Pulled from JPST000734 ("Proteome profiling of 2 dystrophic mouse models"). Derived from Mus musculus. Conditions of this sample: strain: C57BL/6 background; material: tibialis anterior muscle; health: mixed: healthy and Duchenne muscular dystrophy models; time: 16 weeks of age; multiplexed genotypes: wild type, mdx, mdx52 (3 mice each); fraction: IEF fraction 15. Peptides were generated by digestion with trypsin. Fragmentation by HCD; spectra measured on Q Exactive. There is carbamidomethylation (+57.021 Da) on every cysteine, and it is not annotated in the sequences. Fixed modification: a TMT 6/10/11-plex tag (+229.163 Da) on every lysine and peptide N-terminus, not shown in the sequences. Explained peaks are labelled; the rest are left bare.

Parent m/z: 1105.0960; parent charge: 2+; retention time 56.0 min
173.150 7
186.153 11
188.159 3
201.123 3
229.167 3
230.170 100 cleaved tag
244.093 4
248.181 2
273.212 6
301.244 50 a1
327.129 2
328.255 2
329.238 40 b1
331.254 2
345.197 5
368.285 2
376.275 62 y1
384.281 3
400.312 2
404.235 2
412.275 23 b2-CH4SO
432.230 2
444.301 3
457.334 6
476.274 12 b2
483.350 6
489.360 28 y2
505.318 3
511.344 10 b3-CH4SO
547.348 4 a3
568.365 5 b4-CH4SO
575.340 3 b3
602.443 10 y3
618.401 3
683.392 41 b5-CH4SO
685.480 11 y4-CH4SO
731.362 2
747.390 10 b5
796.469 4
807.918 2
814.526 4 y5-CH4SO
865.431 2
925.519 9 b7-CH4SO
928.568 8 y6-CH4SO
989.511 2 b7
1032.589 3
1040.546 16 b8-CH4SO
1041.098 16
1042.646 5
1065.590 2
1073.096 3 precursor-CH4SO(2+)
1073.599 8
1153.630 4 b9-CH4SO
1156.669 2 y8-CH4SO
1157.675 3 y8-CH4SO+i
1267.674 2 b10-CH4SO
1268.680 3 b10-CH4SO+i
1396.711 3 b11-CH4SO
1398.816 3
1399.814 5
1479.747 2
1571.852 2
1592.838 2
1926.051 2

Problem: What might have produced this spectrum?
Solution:
- VM[Oxidation]VGDLEDINEM[Oxidation]IIK (very strong, 99%)

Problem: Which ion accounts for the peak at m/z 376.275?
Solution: At m/z 376.275: y1, corresponding to the last residue (K), charge 1+.

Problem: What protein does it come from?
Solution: Dystrophin (Dmd, P11531), residues 2491 to 2505.

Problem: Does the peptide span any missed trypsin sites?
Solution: None.